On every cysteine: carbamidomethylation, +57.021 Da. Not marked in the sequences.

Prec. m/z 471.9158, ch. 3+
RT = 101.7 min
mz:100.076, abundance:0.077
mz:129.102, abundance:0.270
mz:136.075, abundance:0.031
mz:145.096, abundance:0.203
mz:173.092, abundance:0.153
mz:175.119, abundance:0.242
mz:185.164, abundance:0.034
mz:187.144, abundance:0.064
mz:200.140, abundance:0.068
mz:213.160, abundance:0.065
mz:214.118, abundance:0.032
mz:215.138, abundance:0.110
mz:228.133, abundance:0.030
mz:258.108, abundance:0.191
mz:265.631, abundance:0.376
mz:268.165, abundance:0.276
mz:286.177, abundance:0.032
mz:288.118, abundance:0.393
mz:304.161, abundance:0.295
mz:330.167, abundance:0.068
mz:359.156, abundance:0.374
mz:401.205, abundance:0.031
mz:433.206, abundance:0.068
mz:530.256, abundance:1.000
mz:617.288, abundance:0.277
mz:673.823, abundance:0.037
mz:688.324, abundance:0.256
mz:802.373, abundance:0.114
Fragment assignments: y1 = 175.12, y2 = 304.16, y3 = 433.21, y4 = 530.26, y4^2 = 265.63, y5 = 617.29, y6 = 688.32, y7 = 802.37, b2 = 173.09, b3 = 286.18, b3-18 = 268.17, a2 = 145.10, int IV-28 = 185.16, int TI-28 = 187.14, int NL-28 = 200.14, int IV = 213.16, int VN = 214.12, int TI = 215.14, int NL = 228.13
Possible identities: {"ATIVNLNASPEER": 0.99}
Mods: none; Monoisotopic mass: 1412.7260 Da; Precursor error: -0.3 ppm; Share of listed intensity explained: 72%; Cleavages seen: 9 of 12; Taxon: Pseudomonas putida; Residues whose order the peaks leave open: A1-T2, V4-L6

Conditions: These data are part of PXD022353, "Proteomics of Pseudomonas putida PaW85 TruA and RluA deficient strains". The sample originates from Pseudomonas putida KT2440. Protease for the digest: trypsin. Data were collected on LTQ Orbitrap XL.